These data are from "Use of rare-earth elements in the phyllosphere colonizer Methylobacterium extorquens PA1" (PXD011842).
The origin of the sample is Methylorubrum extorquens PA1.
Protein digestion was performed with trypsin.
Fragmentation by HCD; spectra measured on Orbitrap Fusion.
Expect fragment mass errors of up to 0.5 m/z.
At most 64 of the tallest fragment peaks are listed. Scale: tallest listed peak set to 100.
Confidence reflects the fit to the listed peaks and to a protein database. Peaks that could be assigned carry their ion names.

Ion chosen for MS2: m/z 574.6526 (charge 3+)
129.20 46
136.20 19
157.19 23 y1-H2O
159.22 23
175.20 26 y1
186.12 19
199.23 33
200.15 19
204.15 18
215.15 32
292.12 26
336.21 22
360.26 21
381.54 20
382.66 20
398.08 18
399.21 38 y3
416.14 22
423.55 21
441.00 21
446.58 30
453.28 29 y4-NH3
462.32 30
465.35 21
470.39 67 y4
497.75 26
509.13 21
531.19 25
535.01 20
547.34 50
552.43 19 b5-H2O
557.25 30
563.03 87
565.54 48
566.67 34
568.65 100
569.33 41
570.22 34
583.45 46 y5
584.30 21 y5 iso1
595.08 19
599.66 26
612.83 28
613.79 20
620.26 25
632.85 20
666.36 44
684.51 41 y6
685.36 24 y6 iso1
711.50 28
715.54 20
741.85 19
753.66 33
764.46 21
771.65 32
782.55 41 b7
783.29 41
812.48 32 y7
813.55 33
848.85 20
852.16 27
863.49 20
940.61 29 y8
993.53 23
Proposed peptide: QAVRDLVQQTLAHSR - 0.99
Mods: none; Formula: C72H124N26O23; Calculated mass: 1720.9333 Da; Mass error: +1.6 ppm; Intensity explained: 23%; Cleavages seen: 7 of 14; Residues the ladder does not order: Q1-V7, H13-S14